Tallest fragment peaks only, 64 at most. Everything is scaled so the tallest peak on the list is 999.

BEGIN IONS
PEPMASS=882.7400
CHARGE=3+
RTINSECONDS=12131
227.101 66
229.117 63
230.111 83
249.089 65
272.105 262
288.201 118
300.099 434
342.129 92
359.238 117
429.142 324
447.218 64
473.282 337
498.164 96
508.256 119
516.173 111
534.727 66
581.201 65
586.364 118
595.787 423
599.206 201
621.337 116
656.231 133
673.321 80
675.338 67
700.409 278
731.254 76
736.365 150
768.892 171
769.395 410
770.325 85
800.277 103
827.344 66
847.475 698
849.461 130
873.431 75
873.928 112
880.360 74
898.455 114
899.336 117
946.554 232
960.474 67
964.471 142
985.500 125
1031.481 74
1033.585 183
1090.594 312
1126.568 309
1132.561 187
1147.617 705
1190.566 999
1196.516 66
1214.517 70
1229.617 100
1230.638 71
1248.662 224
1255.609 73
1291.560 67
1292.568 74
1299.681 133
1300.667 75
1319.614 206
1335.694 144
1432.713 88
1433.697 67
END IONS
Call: TM(+15.99)C(+57.02)TFLGASTQLEPEDLDLSM(+15.99)VR (0.99)
Elemental formula: C110H180N28O41S3 | Monoisotopic mass: 2645.2023 Da | Share of listed intensity explained: 30% | Residues the ladder does not order: T1-M2, C3-L6, A8-Q11, P14-E15, S20-R23
Explained peaks: b(2) 249.089, internal-PED 342.129, y(4) 508.256, y(10) 2+ 595.787, y(5) 621.337, y(6) 736.365, b(6) 770.325, b(7) 827.344, y(7) 849.461, b(8)-H2O 880.360, y(8) 964.471, y(10)-CH4SO 1126.568, y(10) 1190.566, b(11)-H2O 1196.516, b(11) 1214.517, y(11)-CH4SO 1255.609, y(11) 1319.614, y(12) 1432.713

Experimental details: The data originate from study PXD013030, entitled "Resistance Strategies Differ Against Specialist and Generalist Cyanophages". Conditions of this sample: organism: Synechococcus; treatment: cyanophage infection. Cleaved with trypsin. Mass spectrometer: Q Exactive. Fragmentation method: HCD.